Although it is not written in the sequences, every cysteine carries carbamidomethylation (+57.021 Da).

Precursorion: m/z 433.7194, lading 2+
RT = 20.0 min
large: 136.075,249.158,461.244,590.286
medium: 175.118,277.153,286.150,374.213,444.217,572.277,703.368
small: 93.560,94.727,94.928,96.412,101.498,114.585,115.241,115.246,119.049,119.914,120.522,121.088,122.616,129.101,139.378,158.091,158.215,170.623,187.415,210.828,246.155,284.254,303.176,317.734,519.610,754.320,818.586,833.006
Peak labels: 136.075 (Y immonium), 590.286 (y6), 249.158 (a2), 461.244 (y5), 703.368 (y7), 175.118 (y1), 572.277 (y6-H2O), 277.153 (b2), 286.150 (y3-NH3), 374.213 (y4), 444.217 (y5-NH3), 158.091 (y1-NH3), 303.176 (y3), 246.155 (y2)
Putative peptide: YIESAGAR
How sure: 0.99
Other candidates: n/a
Modified residues: none | Chemical formula: C37H59N11O13 | Monoisotopic mass: 865.4294 Da | Intensity explained: 83% | Protein's organism: Mus musculus | Precursor neutral mass: 865.424 Da

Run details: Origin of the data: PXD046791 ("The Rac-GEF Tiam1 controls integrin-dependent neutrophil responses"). The sample was obtained from Mus musculus. The study asks how the Rac-GEF Tiam1 controls neutrophil adhesion, migration and effector responses. Proteins binding nucleotide-free GST-Rac1-G15A were pulled down from fMLP-stimulated wild type and Tiam1 knockout mouse neutrophils and identified by mass spectrometry. Protein digestion was performed with trypsin. The mass spectrometer used was Orbitrap Fusion Lumos, with HCD as the fragmentation method.